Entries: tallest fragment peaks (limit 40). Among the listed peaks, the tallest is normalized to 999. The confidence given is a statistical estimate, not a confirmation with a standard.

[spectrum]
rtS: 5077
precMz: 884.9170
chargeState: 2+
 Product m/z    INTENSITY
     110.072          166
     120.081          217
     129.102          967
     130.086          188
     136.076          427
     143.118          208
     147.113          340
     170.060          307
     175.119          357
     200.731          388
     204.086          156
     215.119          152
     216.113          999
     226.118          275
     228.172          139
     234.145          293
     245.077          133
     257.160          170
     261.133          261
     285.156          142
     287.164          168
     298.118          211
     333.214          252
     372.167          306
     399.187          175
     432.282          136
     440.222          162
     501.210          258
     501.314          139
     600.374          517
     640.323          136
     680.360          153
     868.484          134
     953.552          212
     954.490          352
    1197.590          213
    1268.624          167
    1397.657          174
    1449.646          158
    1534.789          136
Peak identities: 147.113 y1 +K | 234.145 y2 +S | 333.214 y3 +V | 432.282 y4 +V | 954.490 y9 | 1197.590 y11 +GW | 1268.624 y12 +A | 372.167 b2 +(cam)-WQ | 501.210 b3 +E | 129.102 y1-H2O | 130.086 y1-NH3 | 216.113 a1 | 136.076 imm(Y)
Sequences that fit:
1) (cam)-WQEAGWGNSTYVVSK: 70%
2) something else: 30%
Measured neutral mass: 1767.819 Da

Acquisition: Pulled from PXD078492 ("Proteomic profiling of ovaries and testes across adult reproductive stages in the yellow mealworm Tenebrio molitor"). The sample derives from Tenebrio molitor. Recorded for this sample: material: ovary; time: 1 days post-eclosion. Proteolysis: trypsin. Fragmentation by HCD; spectra measured on Q Exactive HF.